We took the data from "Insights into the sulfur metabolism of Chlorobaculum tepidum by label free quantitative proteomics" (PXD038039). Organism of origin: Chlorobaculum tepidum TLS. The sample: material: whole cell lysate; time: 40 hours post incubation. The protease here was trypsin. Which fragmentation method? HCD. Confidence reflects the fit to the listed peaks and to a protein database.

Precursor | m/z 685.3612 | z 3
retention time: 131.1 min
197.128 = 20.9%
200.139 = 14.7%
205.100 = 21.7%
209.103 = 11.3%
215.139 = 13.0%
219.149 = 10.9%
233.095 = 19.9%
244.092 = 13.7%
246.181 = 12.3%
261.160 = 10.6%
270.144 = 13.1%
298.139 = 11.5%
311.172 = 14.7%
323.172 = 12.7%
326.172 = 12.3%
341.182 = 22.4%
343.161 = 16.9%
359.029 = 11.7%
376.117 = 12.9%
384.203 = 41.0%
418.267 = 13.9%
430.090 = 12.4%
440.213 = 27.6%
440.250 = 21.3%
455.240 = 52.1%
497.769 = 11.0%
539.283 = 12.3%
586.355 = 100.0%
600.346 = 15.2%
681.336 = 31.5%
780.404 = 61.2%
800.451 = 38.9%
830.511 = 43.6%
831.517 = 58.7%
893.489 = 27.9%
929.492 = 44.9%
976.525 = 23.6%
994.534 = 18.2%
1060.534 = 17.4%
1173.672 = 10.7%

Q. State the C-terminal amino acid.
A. K, that is, lysine.

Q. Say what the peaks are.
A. 197.128 int. VP | 205.100 int. TM-CO | 209.103 int. HA | 215.139 int. IT | 219.149 a2 | 233.095 int. TM | 246.181 y2 | 270.144 int. PAT | 298.139 int. APE | 326.172 int. PEV | 341.182 int. PATA | 376.117 int. MED | 384.203 b3 | 418.267 y4 | 440.250 int. PATAV | 455.240 b4 | 497.769 b9^2 | 586.355 y6 | 681.336 b6 | 780.404 b7 | 800.451 y8 | 893.489 b8 | 929.492 y9 | 976.525 b9-H2O | 994.534 b9 | 1060.534 y10

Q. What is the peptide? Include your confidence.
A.
  FVHAPEVITMEDVPATAVK, 99%

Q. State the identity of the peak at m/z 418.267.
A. The signal at m/z 418.267 corresponds to y4, namely the last 4 residues (TAVK), charge 1+.

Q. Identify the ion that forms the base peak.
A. For m/z 586.355, the assignment is y6: the last 6 residues (PATAVK), charge 1+.